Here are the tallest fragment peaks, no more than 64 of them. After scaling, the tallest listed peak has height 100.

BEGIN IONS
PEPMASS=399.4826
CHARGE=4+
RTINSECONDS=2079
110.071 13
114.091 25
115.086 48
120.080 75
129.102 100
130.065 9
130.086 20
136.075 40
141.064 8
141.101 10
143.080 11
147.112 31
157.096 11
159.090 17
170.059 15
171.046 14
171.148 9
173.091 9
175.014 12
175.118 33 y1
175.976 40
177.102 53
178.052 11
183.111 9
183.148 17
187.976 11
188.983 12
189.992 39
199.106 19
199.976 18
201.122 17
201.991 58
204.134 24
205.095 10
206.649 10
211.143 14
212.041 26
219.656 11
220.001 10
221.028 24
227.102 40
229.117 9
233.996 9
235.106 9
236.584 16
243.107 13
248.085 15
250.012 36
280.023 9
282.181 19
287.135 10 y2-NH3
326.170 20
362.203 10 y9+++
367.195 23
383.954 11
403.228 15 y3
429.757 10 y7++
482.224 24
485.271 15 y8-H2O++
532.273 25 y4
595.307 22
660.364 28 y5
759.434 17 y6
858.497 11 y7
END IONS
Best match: TKPLAPEVVKEVER
Probability: 90%
Elemental formula: C71H123N19O22; Error: -4.8 ppm; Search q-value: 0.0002; Observed mass: 1593.901 Da

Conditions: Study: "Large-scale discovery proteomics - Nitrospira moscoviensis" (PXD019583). This one is from Nitrospira moscoviensis. Experimental condition: run type: fraction series; strain: M-1; genome: NZ_CP011801.1; material: cells; medium: NOB mineral salts medium with nitrite; setting: membrane bioreactor, steady state; extract: soluble protein fraction, high pH reversed-phase fractionated; fraction: high pH fraction 3. The proteins underwent trypsin digestion. The experiment used Q Exactive as its mass spectrometer.